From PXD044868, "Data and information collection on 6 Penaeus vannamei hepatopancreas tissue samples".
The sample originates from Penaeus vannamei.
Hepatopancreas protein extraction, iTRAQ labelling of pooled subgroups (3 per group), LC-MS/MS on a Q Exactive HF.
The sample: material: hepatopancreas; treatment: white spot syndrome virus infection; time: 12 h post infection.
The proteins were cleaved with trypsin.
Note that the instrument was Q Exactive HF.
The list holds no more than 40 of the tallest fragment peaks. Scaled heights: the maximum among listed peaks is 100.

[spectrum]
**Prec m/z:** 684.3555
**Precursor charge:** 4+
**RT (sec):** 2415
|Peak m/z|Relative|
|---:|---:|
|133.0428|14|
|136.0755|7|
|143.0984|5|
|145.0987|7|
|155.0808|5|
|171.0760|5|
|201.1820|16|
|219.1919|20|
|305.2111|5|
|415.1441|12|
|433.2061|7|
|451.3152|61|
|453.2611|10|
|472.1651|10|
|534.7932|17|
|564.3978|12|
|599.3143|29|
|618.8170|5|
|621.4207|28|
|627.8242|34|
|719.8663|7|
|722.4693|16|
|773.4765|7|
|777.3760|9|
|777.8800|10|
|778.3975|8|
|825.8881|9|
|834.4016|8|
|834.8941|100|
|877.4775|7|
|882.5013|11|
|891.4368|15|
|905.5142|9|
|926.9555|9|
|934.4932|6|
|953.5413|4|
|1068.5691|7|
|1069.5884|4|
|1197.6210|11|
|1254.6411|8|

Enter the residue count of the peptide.
Residues: 19.

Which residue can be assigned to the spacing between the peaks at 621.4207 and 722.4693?
Subtraction gives 101.0486, which matches the residue mass of threonine (T) (101.0477).

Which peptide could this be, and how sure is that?
[+304.2054]-RAEMLYEGPSDDLAC[+57.0215]TGIK[+304.2054]
Probability correct: 0.99

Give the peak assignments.
b12^2 at 834.8941 | y1 at 451.3152 | b8^2 at 627.8242 | b7^2 at 599.3143 | y3 at 621.4207 | b6^2 at 534.7932 | y4 at 722.4693 | b13^2 at 891.4368 | C(cam) immonium at 133.0428 | PSDD internal at 415.1441 | y2 at 564.3978 | b7 at 1197.6210 | y5 at 882.5013 | b11^2 iso1 at 777.8800 | b5^2 at 453.2611 | b14^2 at 926.9555 | b11^2 at 777.3760 | b5 at 905.5142 | b12-H2O^2 at 825.8881 | b8 at 1254.6411 | b10^2 at 719.8663 | Y immonium at 136.0755 | b6 at 1068.5691 | b8-H2O^2 at 618.8170 | cleaved tag at 305.2111 | GP internal at 155.0808 | y6 at 953.5413

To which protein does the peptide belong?
Elongation factor 2 (C7M84_017234, A0A423SKS4), residues 356 to 374; it is shared, with other genes numbering 2.

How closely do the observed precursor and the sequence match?
With a calculated m/z of 684.3555, the error comes to +0.1 ppm.